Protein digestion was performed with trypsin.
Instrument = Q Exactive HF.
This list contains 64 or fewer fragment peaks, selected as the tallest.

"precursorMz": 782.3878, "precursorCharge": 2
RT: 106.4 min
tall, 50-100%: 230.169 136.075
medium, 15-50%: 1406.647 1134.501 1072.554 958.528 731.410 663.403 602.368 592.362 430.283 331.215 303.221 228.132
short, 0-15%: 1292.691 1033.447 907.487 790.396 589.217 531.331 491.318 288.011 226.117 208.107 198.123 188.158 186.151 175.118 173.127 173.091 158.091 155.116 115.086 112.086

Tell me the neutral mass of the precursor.
Taking the proton mass 1.00728 off the m/z and then multiplying by 2 gives 1562.761 Da.

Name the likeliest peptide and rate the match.
[TMT6plex]-TVTAEVQPQC[Methylthio]GR
Confidence: firm
Other possibilities: none close

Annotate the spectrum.
Imm-R-NH3	112.086
y1-NH3	158.091
y1	175.118
cleaved tag	230.169
a1	303.221
b1	331.215
b2	430.283
b3	531.331
y5-NH3	589.217
b4	602.368
b5	731.410
b7	958.528
y9	1033.447
y10	1134.501